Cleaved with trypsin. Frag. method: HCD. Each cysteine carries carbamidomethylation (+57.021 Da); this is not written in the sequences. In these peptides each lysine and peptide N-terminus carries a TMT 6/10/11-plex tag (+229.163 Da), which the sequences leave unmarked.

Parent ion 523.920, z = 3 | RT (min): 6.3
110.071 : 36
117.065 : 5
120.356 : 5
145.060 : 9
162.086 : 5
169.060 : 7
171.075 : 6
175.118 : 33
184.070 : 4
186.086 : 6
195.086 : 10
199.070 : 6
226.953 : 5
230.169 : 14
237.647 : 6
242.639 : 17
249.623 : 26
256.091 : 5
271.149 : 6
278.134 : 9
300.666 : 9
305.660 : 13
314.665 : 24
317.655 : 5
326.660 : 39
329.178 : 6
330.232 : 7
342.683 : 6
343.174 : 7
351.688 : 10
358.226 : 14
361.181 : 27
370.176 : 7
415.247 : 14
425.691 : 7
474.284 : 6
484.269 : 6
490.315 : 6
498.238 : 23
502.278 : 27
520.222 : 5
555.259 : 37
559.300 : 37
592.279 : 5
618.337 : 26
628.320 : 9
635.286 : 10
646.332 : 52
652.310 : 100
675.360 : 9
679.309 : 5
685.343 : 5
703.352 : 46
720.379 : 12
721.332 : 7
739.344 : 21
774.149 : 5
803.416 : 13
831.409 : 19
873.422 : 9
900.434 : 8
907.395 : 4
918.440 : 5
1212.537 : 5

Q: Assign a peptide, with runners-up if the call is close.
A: QGSGSGQSPGHGQ[+0.9840]R
Assignment confidence: very high
Could also be: -

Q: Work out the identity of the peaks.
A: 175.118 (y1), 361.181 (y3), 498.238 (y4), 249.623 (y4^2), 555.259 (y5), 278.134 (y5^2), 652.310 (y6), 326.660 (y6^2), 739.344 (y7), 370.176 (y7^2), 1212.537 (y13), 358.226 (b1), 415.247 (b2), 502.278 (b3), 559.300 (b4), 646.332 (b5), 703.352 (b6), 831.409 (b7), 918.440 (b8), 635.286 (y6-17), 721.332 (y7-18), 425.691 (y8-17^2), 907.395 (y9-17), 484.269 (b3-18), 628.320 (b5-18), 685.343 (b6-18), 900.434 (b8-18), 330.232 (a1), 474.284 (a3), 618.337 (a5), 675.360 (a6), 803.416 (a7), 117.065 (int GS-28), 145.060 (int GS), 186.086 (int GQ), 195.086 (int GH), 110.071 (imm H), 230.169 (tag ion)

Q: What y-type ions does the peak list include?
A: y1, y3, y4, y5, y6, y7 and y13.